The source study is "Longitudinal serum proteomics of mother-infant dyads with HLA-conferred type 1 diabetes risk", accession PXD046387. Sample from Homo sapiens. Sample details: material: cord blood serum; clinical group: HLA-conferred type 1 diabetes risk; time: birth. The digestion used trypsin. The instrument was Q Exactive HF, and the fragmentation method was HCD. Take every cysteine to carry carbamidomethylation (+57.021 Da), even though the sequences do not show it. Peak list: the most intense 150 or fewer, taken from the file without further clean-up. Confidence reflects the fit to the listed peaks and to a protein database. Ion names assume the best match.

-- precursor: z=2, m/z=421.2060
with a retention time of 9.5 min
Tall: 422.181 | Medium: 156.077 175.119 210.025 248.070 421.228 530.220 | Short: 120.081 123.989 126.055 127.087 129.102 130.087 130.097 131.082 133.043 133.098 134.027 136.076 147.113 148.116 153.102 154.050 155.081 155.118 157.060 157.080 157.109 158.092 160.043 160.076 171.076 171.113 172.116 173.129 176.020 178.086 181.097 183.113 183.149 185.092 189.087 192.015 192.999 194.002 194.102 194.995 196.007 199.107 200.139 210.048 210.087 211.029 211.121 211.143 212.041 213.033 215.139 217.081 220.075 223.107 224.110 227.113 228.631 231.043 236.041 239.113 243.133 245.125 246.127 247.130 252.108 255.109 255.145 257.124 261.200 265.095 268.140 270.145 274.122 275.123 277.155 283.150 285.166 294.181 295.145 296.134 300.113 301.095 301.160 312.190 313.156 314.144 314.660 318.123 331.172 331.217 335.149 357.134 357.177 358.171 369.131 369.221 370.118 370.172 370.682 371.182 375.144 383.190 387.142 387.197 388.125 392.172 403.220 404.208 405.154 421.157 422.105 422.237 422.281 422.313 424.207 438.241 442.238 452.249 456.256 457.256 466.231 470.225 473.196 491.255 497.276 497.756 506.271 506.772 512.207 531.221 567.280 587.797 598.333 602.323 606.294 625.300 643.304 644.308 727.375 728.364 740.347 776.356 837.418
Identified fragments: y1 156.077 | y2 257.124 | y3 358.171 | y4 473.196 | y5 530.220 | y6 643.304 | y7++ 370.682 | b2 199.107 | b3 312.190 | y2-H2O 239.113 | y5-H2O 512.207 | y6-H2O 625.300 | b2-H2O 181.097 | b3-H2O 294.181 | b5-H2O 466.231 | b6-H2O 567.280 | a2 171.113 | PLGD internal 383.190 | y1 isotope 157.080 | a2 isotope 172.116 | y7++ isotope 371.182 | y5 isotope 531.221 | y6 isotope 644.308
Sequence: TPLGDTTH
Reliability: 99%
Not ruled out: -
Formula: C35H56N10O14; Cleavages seen: 7 of 7; Species: Homo sapiens; Measured neutral mass: 840.397 Da; Specificity: one end was not made by the enzyme; Order not shown by the fragments: none